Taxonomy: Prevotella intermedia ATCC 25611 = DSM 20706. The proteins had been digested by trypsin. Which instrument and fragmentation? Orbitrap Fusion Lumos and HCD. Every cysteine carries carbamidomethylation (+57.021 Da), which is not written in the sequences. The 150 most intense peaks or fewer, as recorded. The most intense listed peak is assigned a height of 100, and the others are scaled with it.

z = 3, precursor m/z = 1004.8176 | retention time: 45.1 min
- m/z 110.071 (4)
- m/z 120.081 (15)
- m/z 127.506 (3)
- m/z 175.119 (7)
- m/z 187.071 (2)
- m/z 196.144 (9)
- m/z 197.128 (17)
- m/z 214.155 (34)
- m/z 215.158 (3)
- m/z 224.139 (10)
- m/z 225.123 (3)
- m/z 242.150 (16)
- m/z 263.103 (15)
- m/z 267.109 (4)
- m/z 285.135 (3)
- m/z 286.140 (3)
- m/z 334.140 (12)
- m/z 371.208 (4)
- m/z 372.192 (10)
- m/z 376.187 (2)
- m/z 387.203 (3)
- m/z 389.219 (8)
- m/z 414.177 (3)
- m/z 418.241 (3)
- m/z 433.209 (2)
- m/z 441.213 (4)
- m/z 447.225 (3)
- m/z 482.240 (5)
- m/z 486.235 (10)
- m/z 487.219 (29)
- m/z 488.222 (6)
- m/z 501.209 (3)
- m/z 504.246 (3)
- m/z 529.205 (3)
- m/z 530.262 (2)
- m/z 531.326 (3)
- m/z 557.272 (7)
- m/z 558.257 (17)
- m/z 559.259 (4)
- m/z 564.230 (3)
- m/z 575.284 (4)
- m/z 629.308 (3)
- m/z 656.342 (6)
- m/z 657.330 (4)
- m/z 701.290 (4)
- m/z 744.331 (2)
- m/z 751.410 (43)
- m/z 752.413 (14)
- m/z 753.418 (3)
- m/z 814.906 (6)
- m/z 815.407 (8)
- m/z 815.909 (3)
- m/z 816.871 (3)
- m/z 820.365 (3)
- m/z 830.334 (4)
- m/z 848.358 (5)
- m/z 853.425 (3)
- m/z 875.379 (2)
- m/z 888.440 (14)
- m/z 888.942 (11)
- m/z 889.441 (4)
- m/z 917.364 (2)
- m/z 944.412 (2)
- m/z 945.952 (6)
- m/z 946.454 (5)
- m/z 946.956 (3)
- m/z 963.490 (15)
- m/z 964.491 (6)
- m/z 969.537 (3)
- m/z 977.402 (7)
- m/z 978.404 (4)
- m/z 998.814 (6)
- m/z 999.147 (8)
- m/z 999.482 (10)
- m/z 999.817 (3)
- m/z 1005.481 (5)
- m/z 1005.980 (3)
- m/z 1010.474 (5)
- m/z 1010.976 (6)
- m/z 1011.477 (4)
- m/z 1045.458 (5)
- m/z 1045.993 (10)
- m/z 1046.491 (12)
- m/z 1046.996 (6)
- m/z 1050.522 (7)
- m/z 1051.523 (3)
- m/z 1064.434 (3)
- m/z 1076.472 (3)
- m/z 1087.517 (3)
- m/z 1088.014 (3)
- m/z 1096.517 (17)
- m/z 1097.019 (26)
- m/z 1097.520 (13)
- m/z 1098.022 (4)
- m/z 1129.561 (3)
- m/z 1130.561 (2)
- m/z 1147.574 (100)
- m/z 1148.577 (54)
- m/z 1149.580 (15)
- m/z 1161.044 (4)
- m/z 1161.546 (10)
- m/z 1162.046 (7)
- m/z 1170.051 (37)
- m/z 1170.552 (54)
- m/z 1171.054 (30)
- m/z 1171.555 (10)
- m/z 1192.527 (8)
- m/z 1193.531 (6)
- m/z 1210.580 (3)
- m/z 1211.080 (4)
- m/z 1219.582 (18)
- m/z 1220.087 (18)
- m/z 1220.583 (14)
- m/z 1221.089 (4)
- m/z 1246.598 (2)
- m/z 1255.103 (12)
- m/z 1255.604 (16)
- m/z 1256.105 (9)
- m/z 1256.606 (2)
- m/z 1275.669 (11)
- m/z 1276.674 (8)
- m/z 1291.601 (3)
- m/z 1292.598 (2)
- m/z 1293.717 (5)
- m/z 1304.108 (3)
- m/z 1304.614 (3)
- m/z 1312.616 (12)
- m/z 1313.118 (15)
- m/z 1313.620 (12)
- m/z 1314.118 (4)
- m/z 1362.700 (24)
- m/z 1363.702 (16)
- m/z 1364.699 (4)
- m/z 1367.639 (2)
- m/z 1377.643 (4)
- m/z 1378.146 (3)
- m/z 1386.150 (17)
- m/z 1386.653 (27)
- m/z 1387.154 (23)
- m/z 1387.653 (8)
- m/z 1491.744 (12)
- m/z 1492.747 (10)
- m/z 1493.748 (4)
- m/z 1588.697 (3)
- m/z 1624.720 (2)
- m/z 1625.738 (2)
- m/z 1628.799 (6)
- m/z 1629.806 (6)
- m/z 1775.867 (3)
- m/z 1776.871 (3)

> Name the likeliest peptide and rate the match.
* QLFDAVFTAEDFHESKPSPDGYLTAAR [near certain]

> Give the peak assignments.
mz,ion
110.071,H immonium
120.081,F immonium
175.119,y1+
187.071,internal DA
214.155,a2+
215.158,a2+ iso1
224.139,b2-H2O+
225.123,b2-NH3+
242.150,b2+
263.103,internal FD
267.109,internal HE
285.135,internal FH
286.140,internal DAV
334.140,internal FDA
371.208,b3-H2O+
372.192,b3-NH3+
376.187,internal LFD
389.219,b3+
414.177,internal FHE
418.241,y4+
433.209,internal FDAV
447.225,internal LFDA
482.240,internal HESK
486.235,b4-H2O+
487.219,b4-NH3+
488.222,b4-NH3+ iso1
501.209,internal FHES
504.246,b4+
529.205,internal EDFH
531.326,y5+
557.272,b5-H2O+
558.257,b5-NH3+
559.259,b5-NH3+ iso1
575.284,b5+
656.342,b6-H2O+
657.330,b6-NH3+
751.410,y7+
752.413,y7+ iso1
753.418,y7+ iso2
814.906,y15++
815.407,y15++ iso1
815.909,y15++ iso2
816.871,b14-H2O++
888.440,y16++
888.942,y16++ iso1
889.441,y16++ iso2
945.952,y17++
946.454,y17++ iso1
946.956,y17++ iso2
963.490,y9+
964.491,y9+ iso1
998.814,precursor-H2O+++
999.147,precursor-H2O+++ iso1
999.482,precursor-H2O+++ iso2
999.817,precursor-H2O+++ iso3
1010.474,y18++
1010.976,y18++ iso1
1011.477,y18++ iso2
1045.993,y19++
1046.491,y19++ iso1
1046.996,y19++ iso2
1050.522,y10+
1051.523,y10+ iso1
1087.517,y20-H2O++
1088.014,y20-H2O++ iso1
1096.517,y20++
1097.019,y20++ iso1
1097.520,y20++ iso2
1098.022,y20++ iso3
1129.561,y11-H2O+
1130.561,y11-H2O+ iso1
1147.574,y11+
1148.577,y11+ iso1
1149.580,y11+ iso2
1161.044,y21-H2O++
1161.546,y21-NH3++
1162.046,y21-NH3++ iso1
1170.051,y21++
1170.552,y21++ iso1
1171.054,y21++ iso2
1171.555,y21++ iso3
1210.580,y22-H2O++
1211.080,y22-H2O++ iso1
1219.582,y22++
1220.087,y22++ iso1
1220.583,y22++ iso2
1221.089,y22++ iso3
1255.103,y23++
1255.604,y23++ iso1
1256.105,y23++ iso2
1256.606,y23++ iso3
1275.669,y12+
1276.674,y12+ iso1
1312.616,y24++
1313.118,y24++ iso1
1313.620,y24++ iso2
1314.118,y24++ iso3
1362.700,y13+
1363.702,y13+ iso1
1364.699,y13+ iso2
1377.643,y25-NH3++
1378.146,y25-NH3++ iso1
1386.150,y25++
1386.653,y25++ iso1
1387.154,y25++ iso2
1387.653,y25++ iso3
1491.744,y14+
1492.747,y14+ iso1
1493.748,y14+ iso2
1628.799,y15+
1629.806,y15+ iso1
1775.867,y16+
1776.871,y16+ iso1

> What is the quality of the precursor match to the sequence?
By calculation the m/z is 1004.8173, which means an error of +0.3 ppm.

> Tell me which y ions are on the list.
y1, y4, y5, y7, y9, y10, y11, y12, y13, y14, y15, y16, y17, y18, y19, y20, y21, y22, y23, y24 and y25.

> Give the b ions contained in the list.
b2, b3, b4 and b5.

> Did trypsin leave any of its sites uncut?
The peptide contains none.